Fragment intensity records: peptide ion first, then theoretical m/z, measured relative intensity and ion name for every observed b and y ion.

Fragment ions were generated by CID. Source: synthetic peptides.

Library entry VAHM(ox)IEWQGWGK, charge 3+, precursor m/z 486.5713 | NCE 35
(204.134,0.08)(y2) (284.649,0.04)(b5++) (288.150,0.05)(y5++)
(308.172,0.03)(b3) (349.171,0.37)(b6++) (381.190,0.28)(y6++)
(390.214,0.06)(y3) (442.210,0.53)(b7++) (445.711,0.03)(y7++)
(447.235,1.00)(y4) (455.207,0.04)(b4) (506.239,0.38)(b8++)
(534.750,0.04)(b9++) (568.291,0.13)(b5) (575.294,0.39)(y5)
(627.790,0.06)(b10++) (644.301,0.06)(y10++) (656.301,0.08)(b11++)
(679.819,0.06)(y11++) (697.334,0.41)(b6) (761.373,0.46)(y6)
(883.413,0.05)(b7) (890.416,0.03)(y7)

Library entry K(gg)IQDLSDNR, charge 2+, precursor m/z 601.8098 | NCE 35
(175.119,0.01)(y1) (289.162,0.60)(y2) (300.161,0.01)(b4++)
(356.229,0.31)(b2) (404.189,0.10)(y3) (424.199,0.03)(y7++)
(457.733,0.03)(b7++) (480.741,0.08)(y8++) (484.288,0.26)(b3)
(491.221,0.44)(y4) (712.399,0.28)(b5) (719.332,0.42)(y6)
(799.431,0.10)(b6) (847.390,1.00)(y7) (914.458,0.40)(b7)
(960.474,0.07)(y8) (1028.501,0.04)(b8)

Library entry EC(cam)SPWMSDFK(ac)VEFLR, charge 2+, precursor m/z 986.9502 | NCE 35
(435.271,0.42)(y3) (474.165,0.20)(b4) (490.782,0.05)(y7++)
(564.314,0.84)(y4) (655.763,0.04)(b10++) (663.382,0.71)(y5)
(750.371,0.29)(y11++) (769.818,0.06)(b12++) (791.285,0.12)(b6)
(798.898,0.60)(y12++) (833.488,0.54)(y6) (842.414,0.44)(y13++)
(843.352,0.06)(b13++) (878.317,0.10)(b7) (899.894,0.04)(b14++)
(922.429,0.36)(y14++) (980.556,0.17)(y7) (993.344,0.05)(b8)
(1095.583,0.67)(y8) (1182.615,1.00)(y9) (1310.518,0.08)(b10)
(1313.656,0.74)(y10) (1409.586,0.21)(b11) (1499.735,0.03)(y11)
(1538.629,0.07)(b12) (1596.788,0.38)(y12) (1683.820,0.10)(y13)
(1685.697,0.05)(b13) (1798.781,0.19)(b14)

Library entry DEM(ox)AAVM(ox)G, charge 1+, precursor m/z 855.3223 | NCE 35
(322.143,0.07)(y3) (392.112,0.01)(b3) (393.180,0.01)(y4)
(463.149,0.03)(b4) (464.217,0.03)(y5) (534.186,0.28)(b5)
(611.253,0.04)(y6) (633.255,1.00)(b6) (780.290,0.70)(b7)

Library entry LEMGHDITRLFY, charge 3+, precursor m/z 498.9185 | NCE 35
(182.081,0.02)(y1) (243.134,0.11)(b2) (329.150,0.02)(y2)
(342.145,0.01)(b6++) (532.780,0.06)(y8++) (561.291,0.07)(y9++)
(583.803,0.02)(b10++) (626.811,1.00)(y10++) (657.337,0.08)(b11++)
(683.282,0.06)(b6) (691.332,0.25)(y11++) (699.382,0.04)(y5)
(812.466,0.01)(y6) (927.493,0.01)(y7)

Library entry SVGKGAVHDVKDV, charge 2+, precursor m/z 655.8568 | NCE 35
(244.129,0.04)(b3) (361.208,0.13)(y3) (368.709,0.15)(b8++)
(372.224,0.04)(b4) (426.222,0.37)(b9++) (429.246,0.03)(b5)
(441.738,0.07)(y8++) (460.277,0.42)(y4) (470.248,0.06)(y9++)
(475.756,0.53)(b10++) (500.283,0.11)(b6) (534.296,0.07)(y10++)
(539.804,0.50)(b11++) (562.807,0.64)(y11++) (575.304,0.60)(y5)
(597.317,1.00)(b12++) (599.351,0.29)(b7) (612.341,0.22)(y12++)
(712.362,0.08)(y6) (736.410,0.18)(b8) (811.431,0.05)(y7)
(851.437,0.60)(b9) (882.468,0.06)(y8) (939.489,0.32)(y9)
(950.505,0.56)(b10) (1124.606,0.04)(y11)

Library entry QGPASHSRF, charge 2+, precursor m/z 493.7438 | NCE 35
(166.086,0.01)(y1) (322.187,0.04)(y2) (352.677,0.01)(y6++)
(354.177,0.04)(b4) (401.204,0.46)(y7++) (409.219,0.15)(y3)
(411.204,0.23)(b8++) (429.714,1.00)(y8++) (441.209,0.05)(b5)
(546.278,0.20)(y4) (578.268,0.08)(b6) (633.310,0.19)(y5)
(665.300,0.02)(b7) (704.347,0.06)(y6) (801.400,0.05)(y7)
(858.422,0.04)(y8)

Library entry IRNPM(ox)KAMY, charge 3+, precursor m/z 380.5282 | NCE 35
(182.081,0.39)(y1) (241.148,0.02)(b4++) (270.192,0.15)(b2)
(313.122,0.03)(y2) (314.665,0.04)(b5++) (384.159,0.05)(y3)
(414.231,0.10)(b7++) (435.696,0.02)(y7++) (479.752,1.00)(b8++)
(512.254,0.09)(y4) (513.747,0.25)(y8++) (628.324,0.05)(b5)
(659.289,0.02)(y5)

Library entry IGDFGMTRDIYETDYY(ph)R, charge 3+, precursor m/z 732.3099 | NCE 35
(286.140,0.20)(b3) (348.623,0.03)(y4++) (399.147,0.09)(y5++)
(418.149,0.33)(y2) (433.208,0.14)(b4) (439.713,0.04)(b8++)
(463.668,0.05)(y6++) (490.230,0.20)(b5) (497.227,0.29)(b9++)
(545.200,0.53)(y7++) (553.769,0.71)(b10++) (581.212,0.68)(y3)
(601.742,0.19)(y8++) (621.270,0.18)(b6) (635.300,0.51)(b11++)
(659.255,0.05)(y9++) (696.239,1.00)(y4) (699.822,0.59)(b12++)
(722.318,0.17)(b7) (737.306,0.07)(y10++) (750.345,0.31)(b13++)
(787.830,0.46)(y11++) (797.287,0.97)(y5) (807.859,0.68)(b14++)
(853.350,0.13)(y12++) (878.419,0.13)(b8) (881.861,0.68)(y13++)
(889.391,0.01)(b15++) (926.329,0.43)(y6) (955.395,0.40)(y14++)
(993.446,0.25)(b9) (1010.905,0.03)(b16++) (1012.908,0.57)(y15++)
(1041.419,0.68)(y16++) (1089.392,0.45)(y7) (1106.530,0.30)(b10)
(1202.477,0.03)(y8) (1269.593,0.13)(b11) (1317.504,0.05)(y9)
(1398.636,0.05)(b12)

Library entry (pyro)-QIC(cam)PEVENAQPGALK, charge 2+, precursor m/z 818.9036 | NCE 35
(260.197,0.04)(y2) (331.234,0.03)(y3) (385.154,0.05)(b3)
(388.255,0.03)(y4) (399.727,0.02)(y8++) (464.248,0.03)(y9++)
(482.207,0.04)(b4) (485.308,1.00)(y5) (513.783,0.02)(y10++)
(578.304,0.04)(y11++) (611.249,0.12)(b5) (613.367,0.18)(y6)
(626.830,0.46)(y12++) (684.404,0.09)(y7) (706.846,0.22)(y13++)
(710.318,0.26)(b6) (763.388,0.08)(y14++) (798.447,0.66)(y8)
(839.360,0.08)(b7) (927.489,0.35)(y9) (953.403,0.07)(b8)
(1024.440,0.57)(b9) (1026.558,0.18)(y10) (1152.499,0.29)(b10)
(1155.600,0.04)(y11) (1249.552,0.03)(b11) (1252.653,0.10)(y12)
(1377.610,0.06)(b13) (1490.694,0.06)(b14)

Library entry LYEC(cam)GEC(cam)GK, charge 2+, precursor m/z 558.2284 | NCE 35
(204.134,0.02)(y2) (277.155,0.18)(b2) (364.165,0.08)(y3)
(406.197,0.08)(b3) (420.155,0.10)(y7++) (493.208,0.10)(y4)
(501.686,0.20)(y8++) (550.229,1.00)(y5) (566.228,0.05)(b4)
(623.249,0.05)(b5) (710.260,0.32)(y6) (752.292,0.05)(b6)
(839.302,0.67)(y7) (912.323,0.02)(b7) (969.344,0.05)(b8)
(1002.366,0.05)(y8)

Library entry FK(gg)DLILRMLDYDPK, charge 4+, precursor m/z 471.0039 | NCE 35
(244.166,0.29)(y2) (253.124,0.01)(b3++) (261.632,0.01)(y4++)
(309.666,0.04)(b4++) (359.193,0.01)(y3) (366.208,0.11)(b5++)
(375.687,0.02)(y6++) (384.202,0.06)(y9+++) (390.214,0.01)(b2)
(415.578,0.01)(b9+++) (421.897,0.07)(y10+++) (422.750,0.03)(b6++)
(453.920,0.10)(b10+++) (459.592,0.02)(y11+++) (497.934,0.01)(y12+++)
(500.801,0.05)(b7++) (505.241,0.02)(b3) (519.258,0.08)(y8++)
(522.256,0.04)(y4) (546.617,0.05)(b12+++) (566.321,0.12)(b8++)
(575.800,1.00)(y9++) (578.647,0.01)(y13+++) (618.325,0.18)(b4)
(622.863,0.23)(b9++) (632.342,0.31)(y10++) (637.283,0.04)(y5)
(680.376,0.34)(b10++) (731.409,0.05)(b5) (746.397,0.01)(y12++)
(761.908,0.05)(b11++)

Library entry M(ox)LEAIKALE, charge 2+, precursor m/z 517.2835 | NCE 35
(148.060,0.05)(y1) (261.127,0.44)(b2) (332.182,0.08)(y3)
(351.696,0.02)(b6++) (387.215,0.07)(b7++) (390.169,0.36)(b3)
(443.766,0.21)(y8++) (460.277,0.48)(y4) (461.206,0.32)(b4)
(573.361,0.33)(y5) (574.291,0.38)(b5) (644.398,0.58)(y6)
(702.385,0.09)(b6) (773.423,1.00)(b7) (886.507,0.52)(b8)

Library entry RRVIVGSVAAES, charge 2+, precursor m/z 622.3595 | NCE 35
(235.092,0.01)(y2) (313.210,0.05)(b2) (341.230,0.02)(b6++)
(377.167,0.01)(y4) (384.746,0.03)(b7++) (412.278,0.03)(b3)
(434.280,0.11)(b8++) (469.798,0.20)(b9++) (476.235,0.03)(y5)
(505.317,0.30)(b10++) (525.362,0.06)(b4) (563.267,0.15)(y6)
(569.838,1.00)(b11++) (681.452,0.01)(b6) (867.552,0.02)(b8)
(938.589,0.02)(b9) (1009.627,0.03)(b10)